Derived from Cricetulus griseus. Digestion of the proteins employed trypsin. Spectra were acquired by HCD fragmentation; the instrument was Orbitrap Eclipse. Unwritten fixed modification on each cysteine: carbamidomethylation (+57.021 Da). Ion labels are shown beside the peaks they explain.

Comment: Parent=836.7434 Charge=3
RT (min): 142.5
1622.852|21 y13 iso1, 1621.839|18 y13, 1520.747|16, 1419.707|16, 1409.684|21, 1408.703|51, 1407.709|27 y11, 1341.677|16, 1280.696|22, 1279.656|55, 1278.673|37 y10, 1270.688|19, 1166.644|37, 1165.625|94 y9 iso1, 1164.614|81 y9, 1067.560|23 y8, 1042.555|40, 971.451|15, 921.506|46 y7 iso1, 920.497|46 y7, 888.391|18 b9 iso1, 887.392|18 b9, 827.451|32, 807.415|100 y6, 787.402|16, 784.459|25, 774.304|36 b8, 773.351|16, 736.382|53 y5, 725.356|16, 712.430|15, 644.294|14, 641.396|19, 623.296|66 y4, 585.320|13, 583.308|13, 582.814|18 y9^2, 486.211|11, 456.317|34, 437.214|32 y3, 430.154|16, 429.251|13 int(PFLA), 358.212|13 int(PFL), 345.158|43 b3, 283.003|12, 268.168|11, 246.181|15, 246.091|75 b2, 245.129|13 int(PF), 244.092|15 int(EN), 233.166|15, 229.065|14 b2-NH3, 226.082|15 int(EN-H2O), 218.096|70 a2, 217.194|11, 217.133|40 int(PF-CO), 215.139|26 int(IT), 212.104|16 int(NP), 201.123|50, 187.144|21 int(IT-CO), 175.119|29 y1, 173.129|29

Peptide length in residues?
It contains 22 residues.

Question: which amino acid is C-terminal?
That is arginine (R).

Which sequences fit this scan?
NMVDAGDAITIENPFLALWFDR
Est. probability: 99%

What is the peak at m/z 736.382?
mz=736.382; ion=y5; description=the last 5 residues (LWFDR), charge 1+